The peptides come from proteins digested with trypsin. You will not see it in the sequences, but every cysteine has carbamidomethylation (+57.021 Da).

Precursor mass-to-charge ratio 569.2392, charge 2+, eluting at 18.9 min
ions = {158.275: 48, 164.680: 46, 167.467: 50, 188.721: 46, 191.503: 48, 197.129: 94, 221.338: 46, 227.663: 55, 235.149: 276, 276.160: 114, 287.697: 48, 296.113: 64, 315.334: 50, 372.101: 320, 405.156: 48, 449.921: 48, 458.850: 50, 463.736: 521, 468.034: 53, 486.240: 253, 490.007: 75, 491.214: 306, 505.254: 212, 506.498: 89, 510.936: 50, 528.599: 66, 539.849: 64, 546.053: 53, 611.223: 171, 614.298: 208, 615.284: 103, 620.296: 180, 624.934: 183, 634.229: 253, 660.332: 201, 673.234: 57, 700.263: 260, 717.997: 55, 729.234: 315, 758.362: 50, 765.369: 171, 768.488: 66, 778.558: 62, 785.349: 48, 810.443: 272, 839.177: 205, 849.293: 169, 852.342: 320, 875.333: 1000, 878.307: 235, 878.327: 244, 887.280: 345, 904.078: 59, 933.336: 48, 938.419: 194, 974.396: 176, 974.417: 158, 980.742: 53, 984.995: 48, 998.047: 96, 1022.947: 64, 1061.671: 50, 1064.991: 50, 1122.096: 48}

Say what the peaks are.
[(276.160, "y2"), (875.333, "y6"), (974.396, "y7"), (634.229, "b4"), (486.240, "y4-H2O"), (614.298, "y5-H2O"), (615.284, "y5-NH3"), (235.149, "a2")]

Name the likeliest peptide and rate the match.
YVY(ph)QPMEK
Conf.: 98%

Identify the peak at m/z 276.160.
m/z 276.160 is identified as y2, representing the last 2 residues (EK), charge 1+.

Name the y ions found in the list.
y2, y6 and y7.

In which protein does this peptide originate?
Coatomer subunit delta (ARCN1, P48444), residues 56 to 63.

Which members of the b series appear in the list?
b4.